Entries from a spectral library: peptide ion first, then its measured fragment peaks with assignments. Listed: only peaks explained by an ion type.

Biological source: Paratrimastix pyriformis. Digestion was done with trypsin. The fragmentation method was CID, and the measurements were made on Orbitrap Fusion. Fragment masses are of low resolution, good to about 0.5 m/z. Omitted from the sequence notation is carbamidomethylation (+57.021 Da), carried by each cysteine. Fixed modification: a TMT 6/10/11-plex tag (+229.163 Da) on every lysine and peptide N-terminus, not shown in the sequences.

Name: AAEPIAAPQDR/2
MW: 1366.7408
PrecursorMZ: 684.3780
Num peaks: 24
301.29 182 b1
344.38 50 a2
372.26 201 b2
473.29 180 a3
498.37 127 y4-NH3
501.30 788 b3
502.27 58 b3 13C
515.24 134 y4
568.34 57 y5-H2O
586.46 118 y5
657.28 107 y6
675.34 322 parent-H2O++
693.41 30 b5-H2O
711.37 150 b5
770.48 28 y7
782.58 295 b6
853.47 631 b7
867.53 999 y8
868.71 50 y8 13C
978.39 38 y9-H2O
996.55 133 y9
1067.65 285 y10
1078.74 29 b9
1193.83 384 b10
Confidence: very strong, 99%